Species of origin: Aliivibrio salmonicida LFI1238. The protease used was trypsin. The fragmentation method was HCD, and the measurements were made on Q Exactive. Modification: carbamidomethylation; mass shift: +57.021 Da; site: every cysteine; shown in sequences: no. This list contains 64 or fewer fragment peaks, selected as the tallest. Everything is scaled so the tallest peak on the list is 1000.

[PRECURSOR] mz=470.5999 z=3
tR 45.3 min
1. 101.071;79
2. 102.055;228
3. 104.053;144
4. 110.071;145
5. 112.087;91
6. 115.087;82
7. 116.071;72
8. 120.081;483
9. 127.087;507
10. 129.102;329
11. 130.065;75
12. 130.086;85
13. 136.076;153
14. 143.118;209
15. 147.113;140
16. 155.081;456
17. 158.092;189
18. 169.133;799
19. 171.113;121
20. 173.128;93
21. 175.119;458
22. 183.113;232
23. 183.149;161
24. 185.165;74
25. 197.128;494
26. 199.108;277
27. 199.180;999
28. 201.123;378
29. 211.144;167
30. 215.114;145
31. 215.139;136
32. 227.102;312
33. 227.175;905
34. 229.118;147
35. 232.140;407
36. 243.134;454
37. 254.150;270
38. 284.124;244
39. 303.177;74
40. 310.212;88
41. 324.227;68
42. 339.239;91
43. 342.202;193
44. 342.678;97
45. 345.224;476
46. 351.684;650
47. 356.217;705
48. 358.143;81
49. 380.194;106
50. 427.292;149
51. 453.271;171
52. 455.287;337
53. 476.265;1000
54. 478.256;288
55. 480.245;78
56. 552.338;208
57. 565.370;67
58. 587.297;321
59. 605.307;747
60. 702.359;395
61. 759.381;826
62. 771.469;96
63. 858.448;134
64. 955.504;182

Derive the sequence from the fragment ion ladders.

Charge 3+ and m/z 470.5999 put the neutral mass of the precursor at 1408.778 Da.

From a start of water plus a proton (19.018), the y ions read from the C-terminal end:
y1 175.119: +156.101 = R
y2 232.140: +57.021 = G
y3 345.224: +113.084 = L/I
y4 476.265: +131.041 = M
y5 605.307: +129.042 = E
y6 702.359: +97.052 = P
y7 759.381: +57.022 = G
y8 858.448: +99.067 = V
y9 955.504: +97.056 = P
From the end of the y ladder to the whole peptide (MH+): 454.28 = residues not identified by this step

The b series is read from the N-terminus and starts from a proton (1.007):
b2 227.175: +226.168 = tentatively L/I + L/I
b3 356.217: +129.042 = E
b4 455.287: +99.070 = V
b5 552.338: +97.051 = P

From these steps alone: [226.168 Da]EVPVGPEMLGR. Mass does not tell L from I, so L stands for either.

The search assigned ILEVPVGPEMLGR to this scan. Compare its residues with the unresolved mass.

226.168: IL, 226.168 by calculation
Total: 1408.775 Da calculated, 1408.778 Da from the precursor.

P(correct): 0.99
Assignments:
  102.055 imm. E
  104.053 imm. M
  112.087 imm. R-NH3
  127.087 int GP-CO
  143.118 int LG-CO
  155.081 int GP
  158.092 y1-NH3
  169.133 int VP-CO
  171.113 int LG
  175.119 y1
  197.128 int VP
  199.108 int PE-CO
  199.180 a2
  201.123 int EV-CO
  215.114 y2-NH3
  215.139 int LE-CO
  227.102 int PE
  227.175 b2
  229.118 int EV
  232.140 y2
  243.134 int LE
  254.150 int PVG
  284.124 int GPE
  342.202 int LEV
  342.678 y6-H2O²⁺
  345.224 y3
  351.684 y6²⁺
  356.217 b3
  358.143 int PEM
  380.194 y7²⁺
  427.292 a4
  455.287 b4
  476.265 y4
  478.256 y9²⁺
  480.245 int PVGPE
  552.338 b5
  587.297 y5-H2O
  605.307 y5
  702.359 y6
  759.381 y7
  858.448 y8
  955.504 y9